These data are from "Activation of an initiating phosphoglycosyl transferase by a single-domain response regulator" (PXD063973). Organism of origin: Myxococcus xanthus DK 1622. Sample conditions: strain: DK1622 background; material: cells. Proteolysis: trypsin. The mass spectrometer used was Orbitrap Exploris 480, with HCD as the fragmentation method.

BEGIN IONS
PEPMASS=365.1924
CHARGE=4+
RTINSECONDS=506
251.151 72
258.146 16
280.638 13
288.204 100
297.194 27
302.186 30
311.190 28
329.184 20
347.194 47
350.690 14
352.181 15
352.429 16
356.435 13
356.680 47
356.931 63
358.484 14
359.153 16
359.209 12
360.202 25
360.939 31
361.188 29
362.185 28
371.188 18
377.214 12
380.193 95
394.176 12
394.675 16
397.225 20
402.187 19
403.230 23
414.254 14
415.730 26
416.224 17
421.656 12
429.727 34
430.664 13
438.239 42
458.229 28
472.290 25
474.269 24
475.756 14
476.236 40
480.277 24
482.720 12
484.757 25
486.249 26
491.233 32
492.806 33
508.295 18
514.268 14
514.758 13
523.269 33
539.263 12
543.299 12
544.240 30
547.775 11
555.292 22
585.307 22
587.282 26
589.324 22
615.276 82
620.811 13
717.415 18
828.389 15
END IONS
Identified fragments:
y3 347.194
y5 589.324
y9++ 523.269
b10++ 620.811
y3-H2O 329.184
y8-NH3++ 486.249
y9-H2O++ 514.268
y9-NH3++ 514.758
b8-NH3++ 491.233
b9-NH3++ 547.775
precursor-NH3++++ 360.939
precursor-NH3++++ 13C 361.188
Candidate: KHFGQDRELEAK, good, 90%
Modified residues: none
Formula: C63H100N20O20
Monoisotopic mass: 1456.7423 Da
Intensity explained: 17%
Cleavages seen: 4 of 11
Taxon: Myxococcus xanthus
Neutral mass: 1456.740 Da
Order not fixed by the main ion series: K1-F3, G4-R7, E8-L9, A11-K12